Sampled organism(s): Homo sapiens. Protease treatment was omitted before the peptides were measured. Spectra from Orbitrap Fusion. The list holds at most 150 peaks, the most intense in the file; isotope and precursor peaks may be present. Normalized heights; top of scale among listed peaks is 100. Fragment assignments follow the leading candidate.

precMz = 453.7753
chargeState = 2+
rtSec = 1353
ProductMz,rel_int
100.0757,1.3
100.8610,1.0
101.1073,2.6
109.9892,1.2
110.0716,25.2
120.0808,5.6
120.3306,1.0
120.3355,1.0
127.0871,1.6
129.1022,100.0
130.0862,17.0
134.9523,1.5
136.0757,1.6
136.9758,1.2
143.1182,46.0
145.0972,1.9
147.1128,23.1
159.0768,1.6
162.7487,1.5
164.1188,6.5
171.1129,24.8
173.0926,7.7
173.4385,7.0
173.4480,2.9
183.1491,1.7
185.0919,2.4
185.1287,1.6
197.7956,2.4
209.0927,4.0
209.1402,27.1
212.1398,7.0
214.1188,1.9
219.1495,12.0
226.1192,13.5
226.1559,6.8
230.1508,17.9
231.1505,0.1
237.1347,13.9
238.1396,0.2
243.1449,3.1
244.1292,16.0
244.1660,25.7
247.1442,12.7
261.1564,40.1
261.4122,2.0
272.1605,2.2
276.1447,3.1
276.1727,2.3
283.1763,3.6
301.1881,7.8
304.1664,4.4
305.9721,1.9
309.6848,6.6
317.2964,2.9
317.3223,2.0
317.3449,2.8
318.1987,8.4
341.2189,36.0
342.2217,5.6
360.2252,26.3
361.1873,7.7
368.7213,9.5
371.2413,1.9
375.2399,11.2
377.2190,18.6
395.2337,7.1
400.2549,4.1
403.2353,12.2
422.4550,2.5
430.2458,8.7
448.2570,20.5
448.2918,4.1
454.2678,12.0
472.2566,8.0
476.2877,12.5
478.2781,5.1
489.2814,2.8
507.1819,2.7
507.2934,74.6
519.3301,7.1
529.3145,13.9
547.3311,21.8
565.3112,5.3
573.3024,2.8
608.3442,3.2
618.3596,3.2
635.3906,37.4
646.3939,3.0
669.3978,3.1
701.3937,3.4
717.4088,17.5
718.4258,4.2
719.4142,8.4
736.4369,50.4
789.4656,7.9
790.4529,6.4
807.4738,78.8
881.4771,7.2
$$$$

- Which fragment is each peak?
  147.1128,y1 +K
261.1564,y2 +N
360.2252,y3 +V
507.2934,y4 +F
635.3906,y5 +K
318.1987,y5²⁺
736.4369,y6 +T
368.7213,y6²⁺
807.4738,y7 +A
171.1129,b2 +VA
272.1605,b3 +T
400.2549,b4 +K
547.3311,b5 +F
646.3939,b6 +V
129.1022,y1-H2O
130.0862,y1-NH3
243.1449,y2-H2O
244.1292,y2-NH3
489.2814,y4-H2O
618.3596,y5-NH3
309.6848,y5-NH3²⁺
718.4258,y6-H2O
719.4142,y6-NH3
789.4656,y7-H2O
790.4529,y7-NH3
395.2337,y7-H2O²⁺
529.3145,b5-H2O
143.1182,a2
244.1660,a3
519.3301,a5
145.0972,internal-AT-CO
173.0926,internal-AT
212.1398,internal-TK-H2O
214.1188,internal-VN
219.1495,internal-FV-CO
230.1508,internal-TK
247.1442,internal-FV
276.1727,internal-KF
283.1763,internal-ATK-H2O
301.1881,internal-ATK
361.1873,internal-FVN
375.2399,internal-KFV
377.2190,internal-TKF
448.2570,internal-ATKF
476.2877,internal-TKFV
101.1073,immonium K
120.0808,immonium F

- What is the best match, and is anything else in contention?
  VATKFVNK
Estimated confidence: 99%

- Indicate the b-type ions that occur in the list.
  b2, b3, b4, b5 and b6.